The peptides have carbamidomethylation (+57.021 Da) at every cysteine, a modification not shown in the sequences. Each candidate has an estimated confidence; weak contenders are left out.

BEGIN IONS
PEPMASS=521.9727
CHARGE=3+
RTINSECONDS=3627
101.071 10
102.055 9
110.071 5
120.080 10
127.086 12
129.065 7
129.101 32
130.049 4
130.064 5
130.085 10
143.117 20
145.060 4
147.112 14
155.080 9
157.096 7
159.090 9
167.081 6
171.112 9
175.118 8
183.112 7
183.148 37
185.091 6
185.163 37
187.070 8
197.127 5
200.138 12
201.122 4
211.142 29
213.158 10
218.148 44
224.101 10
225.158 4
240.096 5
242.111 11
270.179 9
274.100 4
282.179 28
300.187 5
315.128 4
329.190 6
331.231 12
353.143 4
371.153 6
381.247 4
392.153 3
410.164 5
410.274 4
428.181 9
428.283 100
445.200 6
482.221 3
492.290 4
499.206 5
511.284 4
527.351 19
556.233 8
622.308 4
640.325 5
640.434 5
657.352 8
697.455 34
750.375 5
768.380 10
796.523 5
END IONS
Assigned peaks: {"101.071": "imm(Q)", "102.055": "imm(E)", "127.086": "internal-GP-CO", "129.101": "y1-H2O", "130.085": "y1-NH3", "143.117": "internal-GI-CO", "145.060": "internal-SG", "147.112": "y1", "155.080": "internal-GP", "157.096": "internal-VG", "167.081": "internal-PS-H2O", "171.112": "internal-GI", "183.148": "internal-PL-CO", "185.091": "internal-PS", "185.163": "a2", "187.070": "internal-GE", "197.127": "internal-VP", "200.138": "y2-H2O", "201.122": "y2-NH3", "211.142": "internal-PL", "213.158": "b2", "218.148": "y2", "224.101": "internal-GPS-H2O", "242.111": "internal-GPS", "270.179": "b3", "274.100": "internal-SGE", "282.179": "internal-PLA", "315.128": "internal-GEQ", "331.231": "y3", "371.153": "internal-PSGE", "381.247": "internal-VPLA", "410.274": "y4-H2O", "428.283": "y4", "511.284": "b6", "527.351": "y5", "622.308": "b7-H2O", "640.325": "b7", "640.434": "y6", "697.455": "y7", "750.375": "b8-H2O", "768.380": "b8", "796.523": "y8"}
Ranked matches: {"LVGPSGEQVGIVPLAK": "almost certain, 99%"}
Molecular formula: C71H122N18O21 | Bonds covered: 12 of 15 | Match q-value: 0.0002 | Source protein: Translation initiation factor IF-3 (infC, O88060) | Residues: 18-33

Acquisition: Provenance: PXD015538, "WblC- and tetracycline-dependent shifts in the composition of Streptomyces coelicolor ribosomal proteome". Taxon: Streptomyces coelicolor A3(2). Conditions of this sample: strain: A3(2); material: 70S ribosome fraction; genotype: wild type; treatment: untreated. The protein sample was treated with trypsin for digestion. MS2 spectra: HCD, acquired on Q Exactive.